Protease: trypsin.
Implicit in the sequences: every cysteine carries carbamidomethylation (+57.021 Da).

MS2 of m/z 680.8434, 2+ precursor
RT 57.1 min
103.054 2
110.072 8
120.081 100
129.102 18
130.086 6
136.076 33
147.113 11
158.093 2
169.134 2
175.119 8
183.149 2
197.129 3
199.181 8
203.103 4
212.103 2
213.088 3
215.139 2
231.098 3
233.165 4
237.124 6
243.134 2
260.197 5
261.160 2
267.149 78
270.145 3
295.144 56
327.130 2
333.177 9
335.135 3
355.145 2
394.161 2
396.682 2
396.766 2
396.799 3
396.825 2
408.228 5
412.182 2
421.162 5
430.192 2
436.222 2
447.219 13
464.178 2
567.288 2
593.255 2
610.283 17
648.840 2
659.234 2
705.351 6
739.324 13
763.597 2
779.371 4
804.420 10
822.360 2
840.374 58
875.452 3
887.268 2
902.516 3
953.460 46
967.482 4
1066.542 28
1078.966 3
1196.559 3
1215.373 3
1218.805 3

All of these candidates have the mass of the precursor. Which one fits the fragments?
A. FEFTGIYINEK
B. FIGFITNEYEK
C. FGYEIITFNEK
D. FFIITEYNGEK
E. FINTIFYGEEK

D

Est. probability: 99%
Fragment matches: F immonium = 120.081; a2 = 267.149; y7 = 840.374; b2 = 295.144; y8 = 953.460; Y immonium = 136.076; y9 = 1066.542; y1-H2O = 129.102; y5 = 610.283; y6 = 739.324; y4 = 447.219; y1 = 147.113; y3 = 333.177; y1-NH3 = 130.086; b3 = 408.228; internal FI-CO = 233.165; internal TE-CO = 203.103; internal YNG = 335.135; internal TE-H2O = 213.088; internal TE = 231.098; b10-H2O = 1196.559; internal IT-H2O = 197.129; internal TEY = 394.161; internal IT = 215.139; y4-NH3 = 430.192; y7-H2O = 822.360; internal EYNG = 464.178; y5-NH3 = 593.255; internal FI = 261.160